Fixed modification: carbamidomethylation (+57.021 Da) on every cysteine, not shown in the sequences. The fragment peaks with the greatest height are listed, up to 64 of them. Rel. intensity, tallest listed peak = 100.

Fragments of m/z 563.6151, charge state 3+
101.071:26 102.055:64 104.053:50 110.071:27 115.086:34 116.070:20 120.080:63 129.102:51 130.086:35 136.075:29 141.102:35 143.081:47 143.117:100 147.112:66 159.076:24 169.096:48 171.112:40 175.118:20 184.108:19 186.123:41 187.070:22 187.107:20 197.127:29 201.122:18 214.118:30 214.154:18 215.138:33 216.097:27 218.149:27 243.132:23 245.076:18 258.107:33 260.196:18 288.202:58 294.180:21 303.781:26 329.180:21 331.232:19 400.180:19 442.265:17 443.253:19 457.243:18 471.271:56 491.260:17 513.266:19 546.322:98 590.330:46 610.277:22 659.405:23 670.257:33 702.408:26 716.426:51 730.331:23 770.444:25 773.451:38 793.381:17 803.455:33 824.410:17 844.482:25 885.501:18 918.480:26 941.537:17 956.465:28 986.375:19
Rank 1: AAAGELEEDSGLSQLAK [confident, 99%]
PTMs: none
Formula: C70H117N19O29
Monoisotopic mass: 1687.8265 Da
Mass error: -1.8 ppm
Backbone bonds with an ion: 12 of 16
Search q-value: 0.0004
From protein: EF-hand domain-containing protein D2-like (LOC116296524, A0A6P8HVH6)
Order not fixed by the main ion series: G4-E5, S13-Q14
Peak labels: 101.071 -> Q immonium; 102.055 -> E immonium; 115.086 -> a(2); 129.102 -> y(1)-18; 130.086 -> y(1)-17; 143.081 -> b(2); 147.112 -> y(1); 186.123 -> a(3); 201.122 -> y(2)-17; 214.118 -> b(3); 218.149 -> y(2); 258.107 -> internal-AGE; 329.180 -> internal-LSQ; 331.232 -> y(3); 400.180 -> b(5); 442.265 -> y(4)-17; 513.266 -> b(6); 546.322 -> y(5); 659.405 -> y(6); 716.426 -> y(7); 803.455 -> y(8); 918.480 -> y(9)

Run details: The biological source of the sample is Actinia fragacea. Sample conditions: extract: SDT buffer protein extract, trypsin digest. Digestion enzyme: trypsin. Acquired on Q Exactive HF with HCD.